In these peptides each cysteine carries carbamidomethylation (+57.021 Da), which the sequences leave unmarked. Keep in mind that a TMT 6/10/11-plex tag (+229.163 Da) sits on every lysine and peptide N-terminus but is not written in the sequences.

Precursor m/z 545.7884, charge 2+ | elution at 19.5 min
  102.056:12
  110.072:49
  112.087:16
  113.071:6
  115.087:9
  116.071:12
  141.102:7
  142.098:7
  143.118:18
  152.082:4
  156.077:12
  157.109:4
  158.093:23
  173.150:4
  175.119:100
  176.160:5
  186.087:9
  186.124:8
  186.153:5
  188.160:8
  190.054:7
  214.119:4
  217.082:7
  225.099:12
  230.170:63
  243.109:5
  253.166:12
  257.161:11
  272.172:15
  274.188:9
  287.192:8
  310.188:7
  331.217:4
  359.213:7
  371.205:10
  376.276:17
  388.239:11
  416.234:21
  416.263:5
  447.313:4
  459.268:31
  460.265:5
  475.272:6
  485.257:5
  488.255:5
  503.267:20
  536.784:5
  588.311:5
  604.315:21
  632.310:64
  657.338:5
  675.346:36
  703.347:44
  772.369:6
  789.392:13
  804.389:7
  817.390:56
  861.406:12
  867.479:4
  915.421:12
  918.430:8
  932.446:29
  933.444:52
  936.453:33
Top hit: GESEANVR, probability 0.99
Chemical formula: C41[13C]4H76N13[15N]O17; Calculated mass: 1089.5617 Da; Mass error: +0.5 ppm; Matched intensity: 61%; Cleavages seen: 7 of 7; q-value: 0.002; From protein: Transitional endoplasmic reticulum ATPase (Vcp, Q01853); Protein positions: 553-560; Measured neutral mass: 1089.562 Da; Peptide ends: one end was not made by the enzyme
Peak assignments: 175.119 [y1] | 632.310 [b4] | 230.170 [cleaved tag] | 817.390 [b6] | 703.347 [b5] | 675.346 [y6] | 459.268 [y4] | 158.093 [y1-17] | 604.315 [a4] | 416.234 [b2] | 503.267 [b3] | 112.087 [immonium R-17] | 789.392 [a6] | 102.056 [immonium E] | 257.161 [y2-17] | 388.239 [a2] | 371.205 [y3-17] | 274.188 [y2] | 186.087 [AN internal] | 287.192 [b1] | 186.124 [NV-28 internal] | 804.389 [y7] | 217.082 [ES internal] | 475.272 [a3] | 536.784 [precursor-18(2+)] | 485.257 [b3-18] | 657.338 [y6-18] | 588.311 [y5] | 157.109 [y1-18] | 214.119 [NV internal]

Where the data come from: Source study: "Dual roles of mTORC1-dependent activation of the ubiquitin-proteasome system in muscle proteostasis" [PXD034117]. This sample is of Mus musculus origin. Experimental condition: material: skeletal muscle. Protein cleavage by trypsin. Tandem mass spectra were obtained on Q Exactive HF.